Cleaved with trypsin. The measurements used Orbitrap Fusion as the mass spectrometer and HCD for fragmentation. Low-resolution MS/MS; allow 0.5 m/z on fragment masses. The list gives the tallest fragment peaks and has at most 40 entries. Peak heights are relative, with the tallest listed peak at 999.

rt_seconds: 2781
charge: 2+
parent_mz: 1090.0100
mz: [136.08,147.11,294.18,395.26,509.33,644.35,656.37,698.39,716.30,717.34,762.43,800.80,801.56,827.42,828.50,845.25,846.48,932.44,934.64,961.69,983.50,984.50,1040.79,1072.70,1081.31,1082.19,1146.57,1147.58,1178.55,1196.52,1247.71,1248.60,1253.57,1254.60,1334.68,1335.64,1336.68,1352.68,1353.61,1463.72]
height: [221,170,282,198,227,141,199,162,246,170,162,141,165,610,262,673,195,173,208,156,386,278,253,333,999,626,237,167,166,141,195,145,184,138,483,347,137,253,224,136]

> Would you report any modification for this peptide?
Nope.

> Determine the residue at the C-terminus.
Lysine (K).

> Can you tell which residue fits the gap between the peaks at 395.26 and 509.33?
Taking the difference yields 114.07, in agreement with asparagine (N), residue mass 114.04.

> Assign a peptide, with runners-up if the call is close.
VGTSFSHESTYGVGNFNTFK
Confidence: 0.99
Also possible: none

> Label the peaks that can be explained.
147.11,y1
294.18,y2
395.26,y3
509.33,y4
656.37,y5
827.42,y7
983.50,y9
1146.57,y10
1247.71,y11
1334.68,y12
1463.72,y13
800.80,y14^2
961.69,y17^2
1040.79,y19^2
716.30,b7
845.25,b8
932.44,b9
1196.52,b11
1253.57,b12
1352.68,b13
762.43,b15^2
698.39,b7-18
1178.55,b11-18
1081.31,p-18^2
136.08,immonium Y
828.50,y7 13C
984.50,y9 13C
1147.58,y10 13C
1248.60,y11 13C
1254.60,b12 13C
1335.64,y12 13C
1353.61,b13 13C

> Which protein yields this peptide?
Vasculin (Gpbp1, Q6NXH3), residues 234 to 253.

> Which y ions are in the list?
y1, y2, y3, y4, y5, y7, y9, y10, y11, y12, y13, y14, y17 and y19.

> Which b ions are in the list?
b7, b8, b9, b11, b12, b13 and b15.

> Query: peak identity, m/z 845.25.
The identity of the m/z 845.25 peak is b8: the first 8 residues (VGTSFSHE), charge 1+.